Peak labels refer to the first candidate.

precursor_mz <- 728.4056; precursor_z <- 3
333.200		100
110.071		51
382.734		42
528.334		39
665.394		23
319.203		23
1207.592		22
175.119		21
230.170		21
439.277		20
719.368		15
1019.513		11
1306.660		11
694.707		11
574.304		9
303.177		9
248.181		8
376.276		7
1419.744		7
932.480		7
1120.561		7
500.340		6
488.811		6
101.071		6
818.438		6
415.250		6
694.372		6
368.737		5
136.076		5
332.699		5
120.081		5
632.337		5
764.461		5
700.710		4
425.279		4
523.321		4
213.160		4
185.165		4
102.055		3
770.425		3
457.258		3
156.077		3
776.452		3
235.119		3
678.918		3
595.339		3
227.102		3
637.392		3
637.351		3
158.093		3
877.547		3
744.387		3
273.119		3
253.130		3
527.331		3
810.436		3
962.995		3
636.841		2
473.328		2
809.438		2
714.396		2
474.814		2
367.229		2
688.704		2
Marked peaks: 175.119 [y1 +R], 303.177 [y3 +GA], 632.337 [y6 +SLE], 719.368 [y7 +S], 818.438 [y8 +V], 932.480 [y9 +N], 1019.513 [y10 +S], 1120.561 [y11 +T], 1207.592 [y12 +S], 1306.660 [y13 +V], 1419.744 [y14 +L], 415.250 [b2 +(+229.16)-QG], 528.334 [b3 +I], 665.394 [b4 +H], 333.200 [b4++], 764.461 [b5 +V], 382.734 [b5++], 877.547 [b6 +L], 439.277 [b6++], 488.811 [b7++ +V], 158.093 [y1-NH3], 523.321 [b8-H2O++], 500.340 [a3], 185.165 [internal-VL-CO], 213.160 [internal-VL], 101.071 [imm Q], 102.055 [imm E], 110.071 [imm H], 230.170 [cleaved tag]
Shortlist:
#1 (+229.16)-QGIHVLVSTSNVSSLEGAR: 0.99
PTMs: a TMT 6/10/11-plex tag on the N-terminus; Molecular formula: C90[13C]4H160N27[15N]O31; Calculated monoisotopic mass: 2182.1909 Da; Mass error: +1.9 ppm; Intensity explained: 75%; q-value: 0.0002; Protein: Fatty acid synthase (Fasn, P12785); Protein positions: 1929-1947; Species: Rattus norvegicus; Order taken from the database: Q1-G2, S14-E16, G17-A18

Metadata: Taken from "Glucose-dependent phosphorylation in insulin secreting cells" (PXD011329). Origin (species): Rattus norvegicus. Conditions of this sample: strain: INS-1E; material: cell lysate; medium: Krebs-Ringer bicarbonate HEPES buffer; extract: TiO2 phosphopeptide-enriched; multiplexed conditions: high glucose 16.7 mM and low glucose 2.5 mM at 5, 30 and 60 min. Digested with trypsin. Measurements were performed with LTQ Orbitrap Elite as the instrument.